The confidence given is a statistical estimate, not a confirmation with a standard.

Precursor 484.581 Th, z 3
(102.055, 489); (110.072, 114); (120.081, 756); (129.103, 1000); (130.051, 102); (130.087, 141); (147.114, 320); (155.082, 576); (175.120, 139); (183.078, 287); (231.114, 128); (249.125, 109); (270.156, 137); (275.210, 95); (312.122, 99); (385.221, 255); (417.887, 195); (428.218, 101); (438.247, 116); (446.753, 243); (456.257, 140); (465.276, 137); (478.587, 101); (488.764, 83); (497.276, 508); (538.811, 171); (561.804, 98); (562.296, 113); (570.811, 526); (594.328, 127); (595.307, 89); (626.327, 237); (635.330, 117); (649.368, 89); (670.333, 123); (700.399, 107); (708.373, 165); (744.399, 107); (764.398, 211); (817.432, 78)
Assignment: [Gln->pyro-Glu]-QAEFTKDM[Oxidation]NLKK (confidence 99%)
Mods: cyclisation to pyroglutamate on the N-terminus and oxidation on M8
Taxon: Acididesulfobacillus acetoxydans
Order not shown by the fragments: Q1-A2, M8-L10
Peaks accounted for:
147.114,y1+
275.210,y2+
649.368,y5+
764.398,y6+
446.753,y7++
497.276,y8++
570.811,y9++
635.330,y10++
183.078,b2+
312.122,b3+
129.103,y1-H2O+
130.087,y1-NH3+
700.399,y6-CH4SO+
465.276,y8-CH4SO++
488.764,y8-NH3++
538.811,y9-CH4SO++
561.804,y9-H2O++
562.296,y9-NH3++
626.327,y10-H2O++
670.333,b6-H2O+
155.082,a2+
231.114,internal FT-H2O
249.125,internal FT
102.055,Imm-E
120.081,Imm-F

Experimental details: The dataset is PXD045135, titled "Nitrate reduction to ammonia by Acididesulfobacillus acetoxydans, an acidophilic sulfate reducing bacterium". Species: Acididesulfobacillus acetoxydans. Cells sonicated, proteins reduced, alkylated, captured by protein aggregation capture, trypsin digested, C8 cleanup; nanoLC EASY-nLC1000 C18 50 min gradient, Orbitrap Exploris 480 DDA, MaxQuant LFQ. The sample: strain: DSM 29876; material: cells; medium: anoxic basal medium with glycerol and yeast extract; time: mid-exponential phase; treatment: sulfate as electron acceptor (20 mM sulfate). Peptides were produced with trypsin as the protease. The instrument was Orbitrap Exploris 480, and the fragmentation method was HCD.